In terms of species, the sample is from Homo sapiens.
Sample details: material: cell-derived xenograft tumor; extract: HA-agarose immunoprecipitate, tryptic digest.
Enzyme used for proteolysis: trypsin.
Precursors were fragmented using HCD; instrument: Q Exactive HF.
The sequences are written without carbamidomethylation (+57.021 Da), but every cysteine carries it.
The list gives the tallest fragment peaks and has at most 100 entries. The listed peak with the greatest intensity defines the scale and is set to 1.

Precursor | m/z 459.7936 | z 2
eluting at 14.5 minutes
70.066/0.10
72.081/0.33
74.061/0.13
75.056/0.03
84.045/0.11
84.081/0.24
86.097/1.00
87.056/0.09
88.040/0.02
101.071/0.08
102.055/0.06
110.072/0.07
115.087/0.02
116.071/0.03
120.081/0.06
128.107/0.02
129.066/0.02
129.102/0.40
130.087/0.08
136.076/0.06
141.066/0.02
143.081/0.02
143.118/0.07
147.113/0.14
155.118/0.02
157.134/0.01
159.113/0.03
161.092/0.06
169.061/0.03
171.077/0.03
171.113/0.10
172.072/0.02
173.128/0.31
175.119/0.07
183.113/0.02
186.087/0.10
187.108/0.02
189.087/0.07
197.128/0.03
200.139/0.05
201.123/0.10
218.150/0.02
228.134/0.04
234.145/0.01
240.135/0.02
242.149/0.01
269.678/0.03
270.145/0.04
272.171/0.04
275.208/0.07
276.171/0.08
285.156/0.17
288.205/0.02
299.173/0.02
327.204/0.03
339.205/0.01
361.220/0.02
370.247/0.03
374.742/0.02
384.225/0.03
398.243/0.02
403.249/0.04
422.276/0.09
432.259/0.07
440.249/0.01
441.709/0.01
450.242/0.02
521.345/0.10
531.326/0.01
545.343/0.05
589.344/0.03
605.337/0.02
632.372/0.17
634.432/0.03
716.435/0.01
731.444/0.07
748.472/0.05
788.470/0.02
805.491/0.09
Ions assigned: 147.11 [y1+] | 275.21 [y2+] | 422.28 [y3+] | 521.35 [y4+] | 634.43 [y5+] | 748.47 [y6+] | 374.74 [y6++] | 805.49 [y7+] | 403.25 [y7++] | 171.11 [b2+] | 285.16 [b3+] | 398.24 [b4+] | 129.10 [y1-H2O+] | 130.09 [y1-NH3+] | 731.44 [y6-NH3+] | 788.47 [y7-NH3+] | 143.12 [a2+] | 370.25 [a4+] | 172.07 [GN internal] | 200.14 [NI-CO internal] | 228.13 [NI internal] | 276.17 [FK internal] | 327.20 [NIV internal] | 384.23 [GNIV internal] | 72.08 [imm(V)] | 84.08 [imm(K-NH3)] | 86.10 [imm(L/I)] | 87.06 [imm(N)] | 120.08 [imm(F)]
ID: LGNIVFKK - very high
PTMs: none
Elemental formula: C44H75N11O10
Mass error: +3.1 ppm
Termini: one end was not made by the enzyme
Order not fixed by the main ion series: none